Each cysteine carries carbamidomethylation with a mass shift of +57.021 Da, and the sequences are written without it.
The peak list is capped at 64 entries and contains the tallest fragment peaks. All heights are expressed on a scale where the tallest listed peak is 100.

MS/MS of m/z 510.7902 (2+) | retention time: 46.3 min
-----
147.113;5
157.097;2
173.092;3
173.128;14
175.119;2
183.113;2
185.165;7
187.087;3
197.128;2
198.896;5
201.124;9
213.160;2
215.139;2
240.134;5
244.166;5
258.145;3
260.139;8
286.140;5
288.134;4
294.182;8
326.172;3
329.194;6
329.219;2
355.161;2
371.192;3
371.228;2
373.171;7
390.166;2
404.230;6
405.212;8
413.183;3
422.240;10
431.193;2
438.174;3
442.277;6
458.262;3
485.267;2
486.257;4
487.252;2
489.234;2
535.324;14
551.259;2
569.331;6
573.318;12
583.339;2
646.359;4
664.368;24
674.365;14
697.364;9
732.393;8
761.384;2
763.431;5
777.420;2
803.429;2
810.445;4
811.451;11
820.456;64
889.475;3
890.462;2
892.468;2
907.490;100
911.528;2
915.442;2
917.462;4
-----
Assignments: 147.113 = y1+, 294.182 = y2+, 422.240 = y3+, 535.324 = y4+, 664.368 = y5+, 763.431 = y6+, 820.456 = y7+, 907.490 = y8+, 201.124 = b2+, 258.145 = b3+, 486.257 = b5+, 404.230 = y3-H2O+, 405.212 = y3-NH3+, 646.359 = y5-H2O+, 803.429 = y7-NH3+, 889.475 = y8-H2O+, 890.462 = y8-NH3+, 183.113 = b2-H2O+, 240.134 = b3-H2O+, 173.128 = a2+, 458.262 = a5+, 157.097 = int(GV), 286.140 = int(GVE), 371.192 = int(EIQ), 373.171 = int(SGVE)
Candidate sequences:
#1 ISGVEIQFK	0.99
Modified residues: none
Mass error: +0.7 ppm
Explained intensity: 66%
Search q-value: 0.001
Neutral mass: 1019.566 Da
Order not shown by the fragments: none

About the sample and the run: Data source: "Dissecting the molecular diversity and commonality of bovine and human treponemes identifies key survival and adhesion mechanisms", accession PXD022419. The proteins underwent trypsin digestion. Mass spectrometer used: Q Exactive.